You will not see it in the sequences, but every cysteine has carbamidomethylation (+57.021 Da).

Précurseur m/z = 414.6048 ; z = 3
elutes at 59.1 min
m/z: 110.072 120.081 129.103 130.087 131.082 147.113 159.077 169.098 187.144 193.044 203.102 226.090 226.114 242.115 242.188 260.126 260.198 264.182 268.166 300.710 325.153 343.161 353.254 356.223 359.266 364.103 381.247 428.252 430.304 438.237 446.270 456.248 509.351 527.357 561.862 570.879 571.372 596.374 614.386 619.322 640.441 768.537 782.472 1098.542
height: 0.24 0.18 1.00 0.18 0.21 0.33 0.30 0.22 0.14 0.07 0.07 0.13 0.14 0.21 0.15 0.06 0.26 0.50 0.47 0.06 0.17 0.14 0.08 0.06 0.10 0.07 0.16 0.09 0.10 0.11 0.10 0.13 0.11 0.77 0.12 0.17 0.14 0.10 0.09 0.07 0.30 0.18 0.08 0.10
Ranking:
* TGTTIKIPAVIK	90%
Mods: none
Monoisotopic mass: 1240.7755 Da
Mass error: +13.7 ppm
Share of listed intensity explained: 69%
Protein: Titin (TTN, A0ABM5EUM0)
Taxon: Pogona vitticeps
Residues whose order the peaks leave open: T4-I5
Fragment annotation: 129.10: y1-H2O; 130.09: y1-NH3; 131.08: a2; 147.11: y1; 159.08: b2; 169.10: internal PA; 203.10: internal TT; 242.12: b3-H2O; 242.19: y2-H2O; 260.13: b3; 260.20: y2; 264.18: y5++; 268.17: internal PAV; 343.16: b4-H2O; 359.27: y3; 430.30: y4; 456.25: b5-H2O; 527.36: y5; 570.88: y11++; 640.44: y6; 768.54: y7

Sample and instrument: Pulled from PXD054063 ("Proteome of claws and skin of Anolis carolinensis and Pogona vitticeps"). The study's record names Anolis carolinensis and Pogona vitticeps. Sample conditions: material: back skin. The proteins underwent trypsin digestion. Acquisition details: instrument Orbitrap Exploris 480, fragmentation HCD.